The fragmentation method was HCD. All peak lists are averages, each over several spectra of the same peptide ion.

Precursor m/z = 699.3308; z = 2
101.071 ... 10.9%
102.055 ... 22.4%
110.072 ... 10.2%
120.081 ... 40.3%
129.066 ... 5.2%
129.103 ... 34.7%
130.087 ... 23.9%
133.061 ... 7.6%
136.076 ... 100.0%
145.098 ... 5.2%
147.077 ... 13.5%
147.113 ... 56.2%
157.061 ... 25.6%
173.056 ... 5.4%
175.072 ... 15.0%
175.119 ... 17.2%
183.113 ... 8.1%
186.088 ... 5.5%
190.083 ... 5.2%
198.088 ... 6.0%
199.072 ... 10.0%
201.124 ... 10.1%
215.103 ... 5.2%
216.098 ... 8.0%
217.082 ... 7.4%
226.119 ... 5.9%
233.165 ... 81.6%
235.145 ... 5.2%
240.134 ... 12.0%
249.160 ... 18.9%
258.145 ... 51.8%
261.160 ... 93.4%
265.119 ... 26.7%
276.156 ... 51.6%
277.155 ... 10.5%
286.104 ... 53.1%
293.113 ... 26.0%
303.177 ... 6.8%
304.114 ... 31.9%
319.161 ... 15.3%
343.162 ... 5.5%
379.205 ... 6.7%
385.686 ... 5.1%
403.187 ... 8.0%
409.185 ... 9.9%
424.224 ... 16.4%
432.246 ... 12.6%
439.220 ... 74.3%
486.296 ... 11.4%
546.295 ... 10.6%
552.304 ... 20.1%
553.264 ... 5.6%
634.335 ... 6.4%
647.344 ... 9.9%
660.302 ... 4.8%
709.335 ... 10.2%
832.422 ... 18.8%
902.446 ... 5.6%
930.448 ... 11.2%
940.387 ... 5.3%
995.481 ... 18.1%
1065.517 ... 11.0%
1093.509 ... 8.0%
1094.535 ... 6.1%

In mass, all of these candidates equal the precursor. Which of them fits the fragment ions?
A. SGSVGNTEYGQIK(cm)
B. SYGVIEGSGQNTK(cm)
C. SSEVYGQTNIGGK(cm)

Option C.

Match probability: 99%
Peak assignments:
m/z 319.16: y3
m/z 432.25: y4
m/z 546.30: y5
m/z 647.34: y6
m/z 832.42: y8
m/z 995.48: y9
m/z 1094.54: y10
m/z 175.07: b2
m/z 304.11: b3
m/z 403.19: b4
m/z 379.21: y7-18(2+)
m/z 157.06: b2-18
m/z 286.10: b3-18
m/z 147.08: a2
m/z 101.07: imm(Q)
m/z 102.06: imm(E)
m/z 136.08: imm(Y)